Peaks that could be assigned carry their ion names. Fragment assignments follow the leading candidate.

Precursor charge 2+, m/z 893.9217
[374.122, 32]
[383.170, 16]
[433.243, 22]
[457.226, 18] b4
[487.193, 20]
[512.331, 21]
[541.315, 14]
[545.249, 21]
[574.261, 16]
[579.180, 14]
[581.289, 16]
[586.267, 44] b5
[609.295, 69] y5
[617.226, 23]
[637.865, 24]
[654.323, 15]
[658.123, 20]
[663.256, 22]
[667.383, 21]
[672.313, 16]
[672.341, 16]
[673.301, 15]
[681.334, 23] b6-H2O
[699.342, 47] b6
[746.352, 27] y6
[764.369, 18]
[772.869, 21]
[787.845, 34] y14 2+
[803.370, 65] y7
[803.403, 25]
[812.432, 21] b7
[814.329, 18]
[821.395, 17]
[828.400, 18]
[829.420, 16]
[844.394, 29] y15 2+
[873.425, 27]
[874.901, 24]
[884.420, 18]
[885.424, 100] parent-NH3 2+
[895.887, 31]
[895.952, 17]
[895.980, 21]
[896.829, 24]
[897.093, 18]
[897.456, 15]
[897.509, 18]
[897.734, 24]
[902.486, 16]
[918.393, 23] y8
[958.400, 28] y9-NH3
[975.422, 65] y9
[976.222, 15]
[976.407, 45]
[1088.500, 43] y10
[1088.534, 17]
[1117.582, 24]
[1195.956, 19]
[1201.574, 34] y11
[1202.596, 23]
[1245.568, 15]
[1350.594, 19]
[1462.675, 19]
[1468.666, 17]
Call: VIDEELLGDGHSYSPR [0.99]
Chemical formula: C77H119N21O28
Monoisotopic mass: 1785.8533 Da
Precursor mass error: -13.7 ppm
Share of listed intensity explained: 41%
Order taken from the database: D3-E4, S12-R16

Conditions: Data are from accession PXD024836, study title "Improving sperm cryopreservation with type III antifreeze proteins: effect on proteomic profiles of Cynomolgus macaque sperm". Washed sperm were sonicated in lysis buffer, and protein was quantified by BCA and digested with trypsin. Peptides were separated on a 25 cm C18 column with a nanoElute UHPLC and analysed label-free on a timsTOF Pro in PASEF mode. Conditions of this sample: organism: Macaca fascicularis; material: sperm. Digestion: trypsin. MS/MS acquired on timsTOF Pro.